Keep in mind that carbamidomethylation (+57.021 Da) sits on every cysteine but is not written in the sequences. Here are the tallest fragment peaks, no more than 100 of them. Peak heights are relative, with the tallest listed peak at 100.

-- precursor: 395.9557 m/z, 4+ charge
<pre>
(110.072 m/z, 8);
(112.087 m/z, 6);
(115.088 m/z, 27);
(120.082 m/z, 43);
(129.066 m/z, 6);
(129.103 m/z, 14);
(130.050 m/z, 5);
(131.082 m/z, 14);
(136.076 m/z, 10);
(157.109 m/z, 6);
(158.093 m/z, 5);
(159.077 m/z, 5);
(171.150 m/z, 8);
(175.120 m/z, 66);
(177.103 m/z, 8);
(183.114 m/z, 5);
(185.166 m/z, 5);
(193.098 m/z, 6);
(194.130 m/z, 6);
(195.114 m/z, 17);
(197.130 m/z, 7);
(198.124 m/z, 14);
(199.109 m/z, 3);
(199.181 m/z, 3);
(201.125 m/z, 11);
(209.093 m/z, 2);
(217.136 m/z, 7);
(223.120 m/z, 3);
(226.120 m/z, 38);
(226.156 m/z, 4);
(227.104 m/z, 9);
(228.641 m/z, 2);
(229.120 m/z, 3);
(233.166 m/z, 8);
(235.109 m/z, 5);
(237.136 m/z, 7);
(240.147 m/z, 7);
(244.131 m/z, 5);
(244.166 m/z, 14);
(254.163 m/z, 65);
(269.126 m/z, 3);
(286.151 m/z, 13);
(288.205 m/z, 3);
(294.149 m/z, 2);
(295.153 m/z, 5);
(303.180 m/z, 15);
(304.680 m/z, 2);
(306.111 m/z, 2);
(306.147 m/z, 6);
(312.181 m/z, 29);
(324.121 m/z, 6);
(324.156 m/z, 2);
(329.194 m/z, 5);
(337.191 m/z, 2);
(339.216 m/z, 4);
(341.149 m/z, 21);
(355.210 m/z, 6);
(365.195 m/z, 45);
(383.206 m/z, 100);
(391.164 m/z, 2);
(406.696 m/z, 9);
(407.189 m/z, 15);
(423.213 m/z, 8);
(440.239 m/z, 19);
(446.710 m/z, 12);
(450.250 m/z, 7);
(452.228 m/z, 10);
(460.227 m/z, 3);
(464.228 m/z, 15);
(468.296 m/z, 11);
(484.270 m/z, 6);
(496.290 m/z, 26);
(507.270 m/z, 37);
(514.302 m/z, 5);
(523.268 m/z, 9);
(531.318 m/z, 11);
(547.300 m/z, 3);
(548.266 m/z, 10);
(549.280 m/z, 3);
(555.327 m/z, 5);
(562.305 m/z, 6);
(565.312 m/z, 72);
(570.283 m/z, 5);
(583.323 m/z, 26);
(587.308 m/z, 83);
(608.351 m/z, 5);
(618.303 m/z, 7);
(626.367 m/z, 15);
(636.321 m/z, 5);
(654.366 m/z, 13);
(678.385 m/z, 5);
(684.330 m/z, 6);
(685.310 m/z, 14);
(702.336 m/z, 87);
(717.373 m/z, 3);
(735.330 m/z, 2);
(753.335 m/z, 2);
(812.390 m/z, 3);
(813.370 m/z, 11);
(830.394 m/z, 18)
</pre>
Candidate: RPEISAPQN(deam)FQHR (confidence 99%)
Calculated mass: 1579.7855 Da
Precursor mass error: +5.1 ppm
Bond coverage: 11 of 12
Fragment ions:
175.120 y1
312.181 y2
440.239 y3
587.308 y4
702.336 y5
830.394 y6
464.228 y7++
254.163 b2
383.206 b3
496.290 b4
583.323 b5
654.366 b6
157.109 y1-H2O
158.093 y1-NH3
295.153 y2-NH3
423.213 y3-NH3
570.283 y4-NH3
685.310 y5-NH3
813.370 y6-NH3
407.189 y6-NH3++
237.136 b2-NH3
365.195 b3-H2O
565.312 b5-H2O
355.210 a3
468.296 a4
555.327 a5
626.367 a6
131.082 int. SA-CO
159.077 int. SA
183.114 int. IS-H2O
198.124 int. PQ-CO
199.109 int. PE-CO
201.125 int. IS
209.093 int. PE-H2O
226.120 int. PQ
227.104 int. PE
341.149 int. PQN(deam)
391.164 int. QN(deam)F
753.335 int. PQN(deam)FQH
110.072 Imm-H
112.087 Imm-R-NH3
120.082 Imm-F

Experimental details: Sample source (organism): Homo sapiens. Cleavage enzyme: trypsin. The technique used to fragment the peptides was HCD.